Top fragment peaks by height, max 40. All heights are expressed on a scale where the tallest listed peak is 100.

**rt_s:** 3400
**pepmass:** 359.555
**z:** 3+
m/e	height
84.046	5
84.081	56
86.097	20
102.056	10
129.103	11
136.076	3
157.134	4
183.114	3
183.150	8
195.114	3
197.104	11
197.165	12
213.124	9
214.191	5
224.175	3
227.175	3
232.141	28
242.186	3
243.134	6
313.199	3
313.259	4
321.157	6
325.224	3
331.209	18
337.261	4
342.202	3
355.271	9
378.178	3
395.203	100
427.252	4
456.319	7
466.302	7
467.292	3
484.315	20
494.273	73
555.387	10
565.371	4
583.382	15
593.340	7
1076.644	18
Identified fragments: 395.203 -> y(3) +GRY; 494.273 -> y(4) +V; 593.340 -> y(5) +V; 242.186 -> b(2) +KI; 355.271 -> b(3) +L; 484.315 -> b(4) +E; 583.382 -> b(5) +V; 321.157 -> y(2)-NH3; 378.178 -> y(3)-NH3; 224.175 -> b(2)-H2O; 337.261 -> b(3)-H2O; 466.302 -> b(4)-H2O; 467.292 -> b(4)-NH3; 565.371 -> b(5)-H2O; 214.191 -> a(2); 456.319 -> a(4); 555.387 -> a(5); 1076.644 -> p; 227.175 -> internal IL; 243.134 -> internal LE; 313.199 -> internal VGR; 342.202 -> internal LEV; 84.046 -> immonium E-H2O; 84.081 -> immonium K-NH3; 86.097 -> immonium L/I; 102.056 -> immonium E; 136.076 -> immonium Y
Peptide candidates:
- KILEVVGRY 99%
Calculated monoisotopic mass: 1075.6390 Da
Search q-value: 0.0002
Stretches of unproven order: K1-I2, G7-Y9

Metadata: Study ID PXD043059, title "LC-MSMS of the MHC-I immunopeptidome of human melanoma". The sample was taken from Homo sapiens. Sample details: extract: MHC class I immunoprecipitated peptides. Peptides analyzed as is, no protease digest. Spectrometer: orbitrap.